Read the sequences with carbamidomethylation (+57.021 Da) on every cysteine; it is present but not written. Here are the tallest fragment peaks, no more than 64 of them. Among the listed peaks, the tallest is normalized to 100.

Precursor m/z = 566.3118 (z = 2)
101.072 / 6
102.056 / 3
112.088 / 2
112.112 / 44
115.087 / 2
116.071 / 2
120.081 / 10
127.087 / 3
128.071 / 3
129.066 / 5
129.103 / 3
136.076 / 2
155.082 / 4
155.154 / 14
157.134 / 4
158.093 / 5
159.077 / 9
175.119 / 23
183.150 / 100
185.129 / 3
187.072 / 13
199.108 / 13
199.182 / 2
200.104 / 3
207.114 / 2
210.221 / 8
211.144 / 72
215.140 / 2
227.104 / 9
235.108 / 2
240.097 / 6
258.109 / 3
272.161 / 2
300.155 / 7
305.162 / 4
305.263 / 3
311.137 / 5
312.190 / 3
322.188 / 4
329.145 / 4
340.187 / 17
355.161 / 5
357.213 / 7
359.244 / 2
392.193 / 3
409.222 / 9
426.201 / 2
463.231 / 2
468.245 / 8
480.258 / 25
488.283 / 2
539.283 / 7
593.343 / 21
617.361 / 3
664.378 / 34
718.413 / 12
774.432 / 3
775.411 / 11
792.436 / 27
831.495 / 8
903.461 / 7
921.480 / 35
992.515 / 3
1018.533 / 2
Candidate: [Delta:H(2)C(2)]-LAEQAIASFR
Assignment confidence: probable, 85%
Monoisotopic mass: 1130.6084 Da | Mass error: +0.6 ppm | Intensity explained: 79% | Cleavages seen: 9 of 9 | Source protein: DUF541 domain-containing protein (H16_A2977, Q0K7G8) | Species: Cupriavidus necator | Observed mass: 1130.609 Da | Residues the ladder does not order: none
Assignments:
101.072 → imm. Q
102.056 → imm. E
112.088 → imm. R-NH3
112.112 → a1
120.081 → imm. F
157.134 → AI-CO internal
158.093 → y1-NH3
159.077 → AS internal
175.119 → y1
183.150 → a2
185.129 → AI internal
200.104 → QA internal
207.114 → SF-CO internal
211.144 → b2
235.108 → SF internal
240.097 → EQ-H2O internal
258.109 → EQ internal
272.161 → IAS internal
305.162 → y2-NH3
311.137 → AEQ-H2O internal
312.190 → a3
322.188 → y2
329.145 → AEQ internal
340.187 → b3
392.193 → y3-NH3
409.222 → y3
463.231 → y4-NH3
468.245 → b4
480.258 → y4
539.283 → b5
593.343 → y5
664.378 → y6
774.432 → y7-H2O
775.411 → y7-NH3
792.436 → y7
921.480 → y8
992.515 → y9

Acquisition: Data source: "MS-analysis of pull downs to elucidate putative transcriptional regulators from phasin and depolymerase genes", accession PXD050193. Organism of origin: Cupriavidus necator H16. Conditions of this sample: strain: Re2058/pCB113 (derived from H16); material: promoter pull-down eluate from crude protein extract; medium: mineral salts medium with canola oil and urea; treatment: promoter DNA pull-down. Protein cleavage by trypsin. The instrument was Q Exactive HF. Peaks come from MaxQuant's processed lists, in which most multiply charged fragments are given as 1+.